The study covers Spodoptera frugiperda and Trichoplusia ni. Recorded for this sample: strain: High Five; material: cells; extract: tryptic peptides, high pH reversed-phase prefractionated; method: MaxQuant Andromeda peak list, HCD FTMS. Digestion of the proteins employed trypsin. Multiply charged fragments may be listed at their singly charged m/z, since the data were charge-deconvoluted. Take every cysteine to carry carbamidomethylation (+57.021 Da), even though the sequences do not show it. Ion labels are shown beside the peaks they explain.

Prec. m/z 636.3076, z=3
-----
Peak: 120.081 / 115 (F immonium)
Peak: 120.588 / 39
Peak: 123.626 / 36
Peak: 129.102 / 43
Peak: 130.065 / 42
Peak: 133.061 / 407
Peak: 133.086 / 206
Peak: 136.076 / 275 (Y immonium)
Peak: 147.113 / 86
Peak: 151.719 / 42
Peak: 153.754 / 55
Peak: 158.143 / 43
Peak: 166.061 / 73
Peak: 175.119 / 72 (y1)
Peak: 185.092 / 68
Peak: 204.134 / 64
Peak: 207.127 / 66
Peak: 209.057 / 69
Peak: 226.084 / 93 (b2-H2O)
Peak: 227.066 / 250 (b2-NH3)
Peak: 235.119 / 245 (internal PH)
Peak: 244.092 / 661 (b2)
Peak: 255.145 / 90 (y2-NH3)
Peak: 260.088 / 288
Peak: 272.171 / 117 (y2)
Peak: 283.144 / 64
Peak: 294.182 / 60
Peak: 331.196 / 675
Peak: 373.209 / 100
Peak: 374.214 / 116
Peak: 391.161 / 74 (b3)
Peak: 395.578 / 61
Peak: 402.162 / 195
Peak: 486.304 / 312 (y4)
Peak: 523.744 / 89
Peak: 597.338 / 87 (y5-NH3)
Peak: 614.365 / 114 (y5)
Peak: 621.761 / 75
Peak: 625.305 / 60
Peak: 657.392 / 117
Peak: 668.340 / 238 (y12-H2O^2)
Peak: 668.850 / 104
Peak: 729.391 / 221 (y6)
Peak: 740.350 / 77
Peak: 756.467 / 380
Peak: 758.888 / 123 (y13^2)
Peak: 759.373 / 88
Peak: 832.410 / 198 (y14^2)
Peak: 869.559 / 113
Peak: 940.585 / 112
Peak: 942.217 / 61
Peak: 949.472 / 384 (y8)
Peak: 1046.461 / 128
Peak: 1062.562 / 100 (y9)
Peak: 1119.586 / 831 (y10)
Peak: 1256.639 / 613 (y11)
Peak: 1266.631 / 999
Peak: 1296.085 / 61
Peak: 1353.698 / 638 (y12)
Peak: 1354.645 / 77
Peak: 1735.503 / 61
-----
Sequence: DQFYPHGLGYDQTLPR (0.99)
Molecular formula: C87H123N23O26; Calculated mass: 1905.9010 Da; Precursor mass error: +0.0 ppm; Organism: Trichoplusia ni; Precursor neutral mass: 1905.901 Da; Stretches of unproven order: D1-Q2, G9-Y10, T13-L14